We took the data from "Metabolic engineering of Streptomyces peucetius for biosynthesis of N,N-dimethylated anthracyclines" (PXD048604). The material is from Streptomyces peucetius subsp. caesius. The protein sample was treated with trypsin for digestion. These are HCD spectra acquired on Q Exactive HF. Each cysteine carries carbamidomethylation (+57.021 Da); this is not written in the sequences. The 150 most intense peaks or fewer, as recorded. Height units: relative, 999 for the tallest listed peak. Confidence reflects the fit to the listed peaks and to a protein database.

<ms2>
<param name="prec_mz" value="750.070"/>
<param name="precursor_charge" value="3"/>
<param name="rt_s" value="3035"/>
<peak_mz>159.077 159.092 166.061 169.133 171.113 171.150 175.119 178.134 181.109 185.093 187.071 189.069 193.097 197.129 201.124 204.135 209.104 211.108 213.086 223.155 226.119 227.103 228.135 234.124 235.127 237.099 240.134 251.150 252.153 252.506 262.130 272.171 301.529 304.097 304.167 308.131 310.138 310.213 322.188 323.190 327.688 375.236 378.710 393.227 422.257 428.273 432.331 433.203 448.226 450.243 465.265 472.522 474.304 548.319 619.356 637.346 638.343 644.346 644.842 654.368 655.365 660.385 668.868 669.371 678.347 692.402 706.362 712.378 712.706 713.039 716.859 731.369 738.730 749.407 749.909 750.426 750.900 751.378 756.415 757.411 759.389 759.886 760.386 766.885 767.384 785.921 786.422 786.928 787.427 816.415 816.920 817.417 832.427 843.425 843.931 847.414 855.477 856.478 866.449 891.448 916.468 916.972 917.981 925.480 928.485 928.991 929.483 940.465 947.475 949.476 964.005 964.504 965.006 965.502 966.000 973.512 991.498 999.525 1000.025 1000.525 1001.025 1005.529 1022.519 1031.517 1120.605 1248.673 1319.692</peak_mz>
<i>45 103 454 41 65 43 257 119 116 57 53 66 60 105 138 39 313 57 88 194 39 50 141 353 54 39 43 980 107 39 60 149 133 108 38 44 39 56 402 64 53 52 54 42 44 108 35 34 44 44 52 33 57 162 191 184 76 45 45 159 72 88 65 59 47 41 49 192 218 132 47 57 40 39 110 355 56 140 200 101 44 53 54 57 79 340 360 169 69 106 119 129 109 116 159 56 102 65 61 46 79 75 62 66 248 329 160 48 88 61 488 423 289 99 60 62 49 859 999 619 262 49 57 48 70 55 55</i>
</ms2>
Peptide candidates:
1) IHAAGLDSFAGAGAELLPERPR, near certain
PTMs: none; Molecular formula: C99H158N30O30; Theoretical neutral mass: 2247.1760 Da; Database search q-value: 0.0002; From protein: Cyclic dehypoxanthine futalosine synthase (mqnC, A0ABY6I9P9); Location: 169-190; Organism: Streptomyces peucetius; Order not fixed by the main ion series: I1-H2, L6-D7, S8-F9, A10-L17, P18-E19
Fragment matches: 175.119 y(1); 272.171 y(2); 428.273 y(3); 654.368 y(5); 327.688 y(5)++; 668.868 y(13)++; 785.921 y(15)++; 928.485 y(18)++; 964.005 y(19)++; 999.525 y(20)++; 251.150 b(2); 322.188 b(3); 393.227 b(4); 450.243 b(5); 637.346 y(5)-NH3; 1120.605 y(10)-NH3; 1248.673 y(12)-NH3; 223.155 a(2); 171.113 internal GL; 181.109 internal HA-CO; 209.104 internal HA; 227.103 internal PE; 252.153 b(2) isotope; 323.190 b(3) isotope; 655.365 y(5) isotope; 669.371 y(13)++ isotope; 786.422 y(15)++ isotope; 786.928 y(15)++ 2nd isotope; 787.427 y(15)++ 3rd isotope; 928.991 y(18)++ isotope; 964.504 y(19)++ isotope; 965.006 y(19)++ 2nd isotope; 965.502 y(19)++ 3rd isotope; 1000.025 y(20)++ isotope; 1000.525 y(20)++ 2nd isotope; 1001.025 y(20)++ 3rd isotope